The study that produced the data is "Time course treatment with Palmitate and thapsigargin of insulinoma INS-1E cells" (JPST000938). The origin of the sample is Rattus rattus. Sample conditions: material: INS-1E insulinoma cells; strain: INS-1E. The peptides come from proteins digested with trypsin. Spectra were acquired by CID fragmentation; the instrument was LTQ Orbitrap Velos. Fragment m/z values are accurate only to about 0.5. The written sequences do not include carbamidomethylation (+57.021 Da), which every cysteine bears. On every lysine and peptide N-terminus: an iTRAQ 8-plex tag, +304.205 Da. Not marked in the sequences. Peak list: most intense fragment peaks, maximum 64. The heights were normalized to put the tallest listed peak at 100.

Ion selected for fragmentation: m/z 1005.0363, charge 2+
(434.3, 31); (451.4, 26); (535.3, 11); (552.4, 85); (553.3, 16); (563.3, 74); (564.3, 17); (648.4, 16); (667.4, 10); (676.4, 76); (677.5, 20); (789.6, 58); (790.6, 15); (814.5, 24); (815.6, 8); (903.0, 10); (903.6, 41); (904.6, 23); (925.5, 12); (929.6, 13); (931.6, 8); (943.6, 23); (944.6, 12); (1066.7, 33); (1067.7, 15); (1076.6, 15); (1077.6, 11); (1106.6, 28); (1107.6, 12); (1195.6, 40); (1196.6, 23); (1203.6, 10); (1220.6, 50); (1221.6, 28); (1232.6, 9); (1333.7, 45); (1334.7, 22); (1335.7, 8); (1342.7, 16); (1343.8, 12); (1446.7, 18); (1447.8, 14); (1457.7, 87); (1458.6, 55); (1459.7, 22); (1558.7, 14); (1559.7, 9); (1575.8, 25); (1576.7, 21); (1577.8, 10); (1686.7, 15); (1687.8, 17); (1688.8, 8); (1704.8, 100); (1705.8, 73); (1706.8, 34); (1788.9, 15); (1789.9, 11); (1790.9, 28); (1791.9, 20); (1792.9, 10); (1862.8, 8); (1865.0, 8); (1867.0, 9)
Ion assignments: 451.4 (y1+ +K) | 552.4 (y2+ +T) | 667.4 (y3+ +D) | 814.5 (y4+ +F) | 943.6 (y5+ +E) | 1106.6 (y6+ +Y) | 1220.6 (y7+ +N) | 1333.7 (y8+ +I) | 1446.7 (y9+ +I) | 1575.8 (y10+ +E) | 434.3 (b1+ +E) | 563.3 (b2+ +E) | 676.4 (b3+ +I) | 789.6 (b4+ +I) | 903.6 (b5+ +N) | 1066.7 (b6+ +Y) | 1195.6 (b7+ +E) | 1342.7 (b8+ +F) | 1457.7 (b9+ +D) | 1558.7 (b10+ +T) | 925.5 (y5-H2O+) | 1203.6 (y7-NH3+) | 535.3 (a2+) | 648.4 (a3+) | 553.3 (y2+ M+1) | 564.3 (b2+ M+1) | 677.5 (b3+ M+1) | 790.6 (b4+ M+1) | 815.6 (y4+ M+1) | 904.6 (b5+ M+1) | 944.6 (y5+ M+1) | 1067.7 (b6+ M+1) | 1107.6 (y6+ M+1) | 1196.6 (b7+ M+1) | 1221.6 (y7+ M+1) | 1334.7 (y8+ M+1) | 1343.8 (b8+ M+1) | 1447.8 (y9+ M+1) | 1458.6 (b9+ M+1) | 1559.7 (b10+ M+1) | 1576.7 (y10+ M+1)
Sequences that fit: {"EEIINYEFDTK": "almost certain"}
Modifications: only the fixed ones
Calculated monoisotopic mass: 2008.0614 Da
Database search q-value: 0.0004
Protein: MCTS family member 2 (Hm13, A0A8I6A6G8)
Location: 151-161